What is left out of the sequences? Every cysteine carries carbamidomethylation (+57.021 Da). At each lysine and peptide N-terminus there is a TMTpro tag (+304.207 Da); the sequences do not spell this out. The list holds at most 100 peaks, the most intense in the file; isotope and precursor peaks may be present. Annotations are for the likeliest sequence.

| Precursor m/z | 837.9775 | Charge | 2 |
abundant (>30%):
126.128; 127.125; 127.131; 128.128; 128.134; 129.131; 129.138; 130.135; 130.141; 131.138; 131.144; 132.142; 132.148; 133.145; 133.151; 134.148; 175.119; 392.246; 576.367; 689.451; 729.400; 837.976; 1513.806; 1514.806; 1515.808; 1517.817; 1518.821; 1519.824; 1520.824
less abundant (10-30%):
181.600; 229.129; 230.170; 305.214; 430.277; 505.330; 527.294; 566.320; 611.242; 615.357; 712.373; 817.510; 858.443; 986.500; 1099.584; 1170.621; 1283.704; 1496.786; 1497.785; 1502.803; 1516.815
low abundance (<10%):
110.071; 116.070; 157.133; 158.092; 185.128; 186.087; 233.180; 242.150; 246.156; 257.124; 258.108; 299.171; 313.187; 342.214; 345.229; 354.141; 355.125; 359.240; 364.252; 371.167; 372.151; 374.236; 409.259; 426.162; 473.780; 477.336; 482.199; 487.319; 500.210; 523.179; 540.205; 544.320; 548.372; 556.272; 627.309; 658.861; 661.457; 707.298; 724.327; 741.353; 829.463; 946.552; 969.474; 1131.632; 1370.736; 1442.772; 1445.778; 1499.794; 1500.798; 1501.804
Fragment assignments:
175.12  y1
246.16  y2
359.24  y3
430.28  y4
544.32  y5
615.36  y6
729.40  y7
858.44  y8
986.50  y9
1099.58  y10
1170.62  y11
1283.70  y12
392.25  b1
505.33  b2
576.37  b3
689.45  b4
817.51  b5
946.55  b6
1131.63  b8
158.09  y1-17
229.13  y2-17
342.21  y3-17
527.29  y5-17
712.37  y7-17
969.47  y9-17
487.32  b2-18
364.25  a1
477.34  a2
548.37  a3
661.46  a4
829.46  precursor-17^2
837.98  precursor^2
157.13  internal LA-28
185.13  internal LA
186.09  internal NA
242.15  internal IQ
257.12  internal ANA
258.11  internal QE
299.17  internal NAL
313.19  internal AIQ
354.14  internal QEN-18
371.17  internal NANA
372.15  internal QEN
305.21  cleaved tag
126.13  reporter ion
127.13  reporter ion
127.13  reporter ion
128.13  reporter ion
128.13  reporter ion
129.13  reporter ion
129.14  reporter ion
130.14  reporter ion
130.14  reporter ion
131.14  reporter ion
131.14  reporter ion
132.14  reporter ion
132.15  reporter ion
133.15  reporter ion
133.15  reporter ion
134.15  reporter ion
Hits: {"SLAIQENANALAR": 0.99}
Precursor error: +1.1 ppm
Matched intensity: 76%
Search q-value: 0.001
Protein match: Fructose-bisphosphate aldolase B (Aldob, Q91Y97)
Protein positions: 161-173
Measured neutral mass: 1673.940 Da
Specificity: one end was not made by the enzyme

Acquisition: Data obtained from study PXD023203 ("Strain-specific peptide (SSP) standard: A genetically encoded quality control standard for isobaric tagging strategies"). Sample source (organism): Mus musculus. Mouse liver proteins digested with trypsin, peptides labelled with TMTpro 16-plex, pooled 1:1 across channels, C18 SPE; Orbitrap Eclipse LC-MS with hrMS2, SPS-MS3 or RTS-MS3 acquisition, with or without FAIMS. Recorded for this sample: material: liver; mixed channels: liver from 8 mouse strains (129S1/SvImJ, A/J, C57BL/6J, CAST/EiJ, NOD/ShiLtJ, NZO/HlLtJ, PWK/PhJ, WSB/EiJ). Digestion: trypsin. Spectra from Orbitrap Eclipse, fragmentation method HCD.